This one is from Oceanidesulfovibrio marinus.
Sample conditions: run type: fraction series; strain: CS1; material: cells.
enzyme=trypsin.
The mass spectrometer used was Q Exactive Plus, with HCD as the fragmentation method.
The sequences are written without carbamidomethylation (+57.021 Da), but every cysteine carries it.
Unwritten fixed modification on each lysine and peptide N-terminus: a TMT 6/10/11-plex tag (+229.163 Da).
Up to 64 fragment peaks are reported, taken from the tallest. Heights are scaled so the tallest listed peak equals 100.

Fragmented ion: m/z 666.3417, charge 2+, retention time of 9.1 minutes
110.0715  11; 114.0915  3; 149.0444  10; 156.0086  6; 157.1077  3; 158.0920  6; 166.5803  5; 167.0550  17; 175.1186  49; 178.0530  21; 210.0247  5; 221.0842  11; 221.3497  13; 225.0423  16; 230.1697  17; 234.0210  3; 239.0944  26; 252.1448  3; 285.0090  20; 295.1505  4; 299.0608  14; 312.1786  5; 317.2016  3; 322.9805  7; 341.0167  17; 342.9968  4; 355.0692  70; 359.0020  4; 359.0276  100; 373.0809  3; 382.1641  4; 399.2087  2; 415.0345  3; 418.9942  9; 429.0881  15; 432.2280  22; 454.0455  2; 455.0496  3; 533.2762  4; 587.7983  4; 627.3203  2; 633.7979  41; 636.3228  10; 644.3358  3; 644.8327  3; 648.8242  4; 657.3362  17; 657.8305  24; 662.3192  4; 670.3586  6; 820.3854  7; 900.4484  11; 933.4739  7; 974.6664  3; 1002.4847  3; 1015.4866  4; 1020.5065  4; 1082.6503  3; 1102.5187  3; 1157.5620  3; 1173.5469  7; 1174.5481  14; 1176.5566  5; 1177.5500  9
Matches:
* SDTESALSHR: 99%
Chemical formula: C51[13C]4H91N16[15N]O21 | Calculated monoisotopic mass: 1330.6680 Da | Mass error: +0.6 ppm | Explained intensity: 29% | Backbone bonds with an ion: 8 of 9 | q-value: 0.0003 | Neutral mass: 1330.669 Da
Assigned peaks: 175.12 (y1+); 657.83 (parent-NH3++); 432.23 (b2+); 657.34 (parent-H2O++); 230.17 (whole tag); 110.07 (immonium H); 900.45 (y8+); 933.47 (b7+); 820.39 (b6+); 158.09 (y1-NH3+); 670.36 (y6+); 312.18 (y2+); 1020.51 (b8+); 295.15 (y2-NH3+); 662.32 (b4+); 1015.49 (y9+); 533.28 (b3+); 1157.56 (b9+); 1002.48 (b8-H2O+); 317.20 (b1+); 157.11 (y1-H2O+); 399.21 (y3+)